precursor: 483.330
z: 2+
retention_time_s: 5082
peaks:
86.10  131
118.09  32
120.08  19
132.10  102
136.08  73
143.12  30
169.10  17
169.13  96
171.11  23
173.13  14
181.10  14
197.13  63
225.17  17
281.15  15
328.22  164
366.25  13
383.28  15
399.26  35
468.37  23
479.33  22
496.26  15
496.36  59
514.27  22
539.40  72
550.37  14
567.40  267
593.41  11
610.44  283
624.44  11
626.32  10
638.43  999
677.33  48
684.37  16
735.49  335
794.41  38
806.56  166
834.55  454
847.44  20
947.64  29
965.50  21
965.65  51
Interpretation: RLLLAAPVL, 0.99
Mods: none | Calculated monoisotopic mass: 964.6433 Da | Matched intensity: 88% | Cleavages seen: 6 of 8 | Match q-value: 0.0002 | Source protein: Metal transporter CNNM4 (CNNM4, Q6P4Q7) | Protein positions: 18-26 | Protein's organism: Homo sapiens | Precursor neutral mass: 964.645 Da | Order not shown by the fragments: R1-L3
Assigned peaks:
Imm-L/I: 86.10
y1: 132.10
internal AP: 169.10
internal PV-CO: 169.13
internal PV: 197.13
y3: 328.22
b3-NH3: 366.25
b3: 383.28
y4: 399.26
a4: 468.37
b4-NH3: 479.33
b4: 496.36
a5: 539.40
b5-NH3: 550.37
b5: 567.40
a6: 610.44
b6: 638.43
b7: 735.49
a8: 806.56
b8: 834.55
p: 965.65

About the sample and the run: Sample species: Homo sapiens. Conditions of this sample: run type: fraction series; strain: SK-N-MC expressing HLA-A*02:01; material: cells; health: Ewing sarcoma; treatment: untreated; extract: HLA class I peptides (bb7.2 immunoprecipitation); fraction: 4. Protease digestion: not performed. Which instrument? Orbitrap Fusion.